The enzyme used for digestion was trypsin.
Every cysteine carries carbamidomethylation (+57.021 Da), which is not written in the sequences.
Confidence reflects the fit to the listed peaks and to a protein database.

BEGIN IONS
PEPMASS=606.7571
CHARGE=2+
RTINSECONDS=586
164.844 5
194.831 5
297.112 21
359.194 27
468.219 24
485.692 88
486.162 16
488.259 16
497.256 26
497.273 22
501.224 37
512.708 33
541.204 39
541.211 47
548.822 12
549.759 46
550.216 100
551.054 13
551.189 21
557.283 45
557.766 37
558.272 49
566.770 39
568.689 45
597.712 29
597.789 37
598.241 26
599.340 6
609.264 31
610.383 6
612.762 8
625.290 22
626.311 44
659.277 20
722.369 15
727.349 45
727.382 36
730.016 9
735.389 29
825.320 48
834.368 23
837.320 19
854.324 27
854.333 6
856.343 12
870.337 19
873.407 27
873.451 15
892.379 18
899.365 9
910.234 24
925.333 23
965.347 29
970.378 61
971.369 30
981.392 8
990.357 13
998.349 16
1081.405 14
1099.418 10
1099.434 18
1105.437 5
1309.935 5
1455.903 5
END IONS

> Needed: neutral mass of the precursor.
The m/z less the proton mass (1.00728), all multiplied by 2, is 1211.500 Da.

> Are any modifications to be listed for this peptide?
Modified: yes (phosphorylation on Y3).

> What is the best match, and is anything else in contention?
1) LEY[+79.9663]TEHQGR - confident, 99%

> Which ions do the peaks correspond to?
485.692 [y7²⁺]; 486.162 [b3]; 497.256 [y4]; 541.211 [y8-H2O²⁺]; 550.216 [y8²⁺]; 557.766 [precursor-H3PO4²⁺]; 558.272 [precursor-H3PO4²⁺ iso1]; 598.241 [precursor-NH3²⁺]; 609.264 [y5-NH3]; 727.349 [y6]; 970.378 [y7]; 1081.405 [y8-H2O]; 1099.418 [y8]

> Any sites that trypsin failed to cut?
None.

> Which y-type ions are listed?
y4, y6, y7 and y8.